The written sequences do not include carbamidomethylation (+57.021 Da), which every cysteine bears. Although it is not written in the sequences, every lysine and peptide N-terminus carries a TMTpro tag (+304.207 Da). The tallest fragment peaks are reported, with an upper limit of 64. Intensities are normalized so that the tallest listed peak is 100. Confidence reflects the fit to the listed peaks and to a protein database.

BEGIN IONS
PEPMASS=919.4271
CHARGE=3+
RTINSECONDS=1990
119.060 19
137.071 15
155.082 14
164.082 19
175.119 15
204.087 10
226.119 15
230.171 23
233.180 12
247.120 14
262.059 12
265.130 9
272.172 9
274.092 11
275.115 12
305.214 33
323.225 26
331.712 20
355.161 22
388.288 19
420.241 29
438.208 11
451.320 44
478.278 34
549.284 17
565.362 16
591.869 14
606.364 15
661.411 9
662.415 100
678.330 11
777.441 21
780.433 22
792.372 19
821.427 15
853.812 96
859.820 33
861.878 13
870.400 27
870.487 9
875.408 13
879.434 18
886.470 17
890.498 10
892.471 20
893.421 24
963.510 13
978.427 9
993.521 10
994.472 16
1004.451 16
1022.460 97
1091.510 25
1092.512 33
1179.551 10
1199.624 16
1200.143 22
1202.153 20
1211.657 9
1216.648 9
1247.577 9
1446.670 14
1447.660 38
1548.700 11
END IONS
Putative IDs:
  N[+0.9840]EENTEPGAESSENADDPNK, probability 0.99
PTMs: deamidation on N1 | Molecular formula: C99[13C]14H176N26[15N]4O49 | Calculated monoisotopic mass: 2755.2554 Da | Intensity explained: 41% | Bond coverage: 13 of 19 | Source protein: Matrin-3 (MATR3, P43243) | Residues: 737-756 | Species: Homo sapiens | Observed mass: 2755.259 Da | Stretches of unproven order: P7-A9, E10-N14
Assignments: 451.320: y1+, 565.362: y2+, 662.415: y3+, 331.712: y3++, 777.441: y4+, 892.471: y5+, 963.510: y6+, 420.241: b1+, 549.284: b2+, 678.330: b3+, 792.372: b4+, 893.421: b5+, 1022.460: b6+, 1247.577: b9+, 875.408: b5-H2O+, 1004.451: b6-H2O+, 994.472: a6+, 226.119: internal PGA, 355.161: internal EPGA, 305.214: cleaved tag

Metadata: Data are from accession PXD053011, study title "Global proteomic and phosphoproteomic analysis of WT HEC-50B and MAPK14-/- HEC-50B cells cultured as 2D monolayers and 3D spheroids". Taxonomy: Homo sapiens. Sample details: strain: HEC-50B; material: cells; time: 12 days culture; extract: phosphopeptides (Fe-NTA enrichment); mixed conditions: wild type and MAPK14 knockout, 2D monolayer and 3D spheroid; fraction: 1. The sample was digested using trypsin. Tandem mass spectra were obtained on Orbitrap Exploris 480 by means of HCD fragmentation.